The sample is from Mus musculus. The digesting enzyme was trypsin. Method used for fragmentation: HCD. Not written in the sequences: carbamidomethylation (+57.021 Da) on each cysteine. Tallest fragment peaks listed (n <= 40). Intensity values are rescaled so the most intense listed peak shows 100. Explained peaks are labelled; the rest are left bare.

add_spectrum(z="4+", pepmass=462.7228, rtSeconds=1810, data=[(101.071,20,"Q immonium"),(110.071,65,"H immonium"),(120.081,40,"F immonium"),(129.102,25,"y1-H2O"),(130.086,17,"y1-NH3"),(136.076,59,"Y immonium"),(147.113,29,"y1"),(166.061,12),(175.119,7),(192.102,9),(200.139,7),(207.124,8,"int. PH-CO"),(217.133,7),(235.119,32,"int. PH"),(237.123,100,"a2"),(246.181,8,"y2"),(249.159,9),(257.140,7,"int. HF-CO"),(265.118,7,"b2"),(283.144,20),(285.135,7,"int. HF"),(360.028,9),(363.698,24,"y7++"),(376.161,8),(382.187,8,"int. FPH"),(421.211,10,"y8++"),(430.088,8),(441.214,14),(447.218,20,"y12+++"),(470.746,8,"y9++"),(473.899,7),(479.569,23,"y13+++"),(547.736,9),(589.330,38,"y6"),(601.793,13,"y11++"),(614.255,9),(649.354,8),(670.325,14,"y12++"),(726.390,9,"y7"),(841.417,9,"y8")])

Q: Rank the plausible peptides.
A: TYFPHFDVS(+27.99)HGSAQVK
Certainty: good
Runners-up: none

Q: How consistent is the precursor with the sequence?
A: We calculate m/z 462.7232, so the error is -0.9 ppm.

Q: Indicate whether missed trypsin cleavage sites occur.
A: The peptide contains none.

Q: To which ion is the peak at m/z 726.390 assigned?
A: The annotation at m/z 726.390 is y7, which stands for the last 7 residues (HGSAQVK), charge 1+.